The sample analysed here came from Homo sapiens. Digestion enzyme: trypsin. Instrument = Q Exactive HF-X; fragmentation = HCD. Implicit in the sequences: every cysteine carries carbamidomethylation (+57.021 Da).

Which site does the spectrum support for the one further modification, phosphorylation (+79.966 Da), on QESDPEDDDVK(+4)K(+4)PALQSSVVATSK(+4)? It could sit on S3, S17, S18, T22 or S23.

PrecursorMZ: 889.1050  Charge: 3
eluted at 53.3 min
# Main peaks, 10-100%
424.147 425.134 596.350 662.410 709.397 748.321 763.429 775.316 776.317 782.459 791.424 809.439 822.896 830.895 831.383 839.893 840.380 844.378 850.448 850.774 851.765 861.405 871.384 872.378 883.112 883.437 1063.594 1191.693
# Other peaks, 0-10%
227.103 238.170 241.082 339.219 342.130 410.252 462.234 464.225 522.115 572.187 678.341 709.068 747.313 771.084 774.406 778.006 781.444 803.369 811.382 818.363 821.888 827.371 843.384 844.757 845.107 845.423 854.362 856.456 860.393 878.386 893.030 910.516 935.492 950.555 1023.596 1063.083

A modification at S3 accounts for y8+ at 782.459, y20++ at 1063.594 and y12+ at 1191.693, whereas one at S17 does not. The observation of y8+ at 782.459, y20++ at 1063.594 and y12+ at 1191.693 is consistent with S3 and inconsistent with S18. Fits S3, not T22: y8+ at 782.459, y20++ at 1063.594 and y12+ at 1191.693. Modification site S3, peptide QES(ph)DPEDDDVK(+4)K(+4)PALQSSVVATSK(+4).

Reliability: very strong
Explained peaks: 1191.693: y12+ | 883.437: precursor-NH3+++ | 1063.594: y20++ | 883.112: precursor-H2O+++ | 782.459: y8+ | 662.410: y13++ | 596.350: y12++ | 910.516: y9+ | 410.252: y4+ | 1023.596: y10+ | 238.170: y2+ | 893.030: y17++ | 950.555: y18++ | 241.082: b2-NH3+ | 342.130: internal-DPE | 856.456: precursor-H3PO4+++ | 572.187: internal-PEDDD | 778.006: y15++ | 339.219: y3+